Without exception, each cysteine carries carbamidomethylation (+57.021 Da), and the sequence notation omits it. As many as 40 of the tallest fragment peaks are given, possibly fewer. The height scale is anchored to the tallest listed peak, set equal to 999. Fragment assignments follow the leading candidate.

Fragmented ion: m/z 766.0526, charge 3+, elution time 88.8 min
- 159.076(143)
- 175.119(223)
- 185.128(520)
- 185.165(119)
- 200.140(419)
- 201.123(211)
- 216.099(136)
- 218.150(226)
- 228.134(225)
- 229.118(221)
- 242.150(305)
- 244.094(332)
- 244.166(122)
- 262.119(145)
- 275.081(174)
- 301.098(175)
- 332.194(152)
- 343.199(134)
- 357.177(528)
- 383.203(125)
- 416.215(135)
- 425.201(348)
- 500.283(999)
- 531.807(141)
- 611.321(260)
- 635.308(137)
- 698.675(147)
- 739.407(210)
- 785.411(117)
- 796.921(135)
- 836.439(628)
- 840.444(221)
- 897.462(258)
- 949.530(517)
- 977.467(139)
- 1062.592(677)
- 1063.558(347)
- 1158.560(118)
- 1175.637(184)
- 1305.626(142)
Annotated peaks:
  218.150 y2
  500.283 y5
  383.203 y7²⁺
  836.439 y8
  949.530 y9
  1062.592 y10
  531.807 y10²⁺
  739.407 y14²⁺
  796.921 y15²⁺
  840.444 y16²⁺
  897.462 y17²⁺
  977.467 y18²⁺
  185.128 b2
  242.150 b3
  343.199 b4
  200.140 y2-H2O
  201.123 y2-NH3
  611.321 y6-NH3
  159.076 int. GT
  216.099 int. TN
  228.134 int. NI
  275.081 int. CN
  416.215 int. STNI
Proposed peptide: ALGTCNSDSTNILLAHQPNAAK, almost certain, 99%
Error: +3.6 ppm | Intensity explained: 66% | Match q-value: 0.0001 | Measured neutral mass: 2295.136 Da | Order not shown by the fragments: A1-L2, S9-I12, H16-Q17, P18-A20, A21-K22

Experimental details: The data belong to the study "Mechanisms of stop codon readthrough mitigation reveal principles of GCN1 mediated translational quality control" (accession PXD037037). Species listed for the study: Caenorhabditis elegans and Homo sapiens. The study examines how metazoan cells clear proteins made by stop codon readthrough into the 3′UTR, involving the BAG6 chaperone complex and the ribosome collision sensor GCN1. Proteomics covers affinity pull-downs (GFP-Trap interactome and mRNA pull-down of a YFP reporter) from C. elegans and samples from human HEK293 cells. Digestion: trypsin. Instrument used: Q Exactive HF. Fragmentation used: HCD.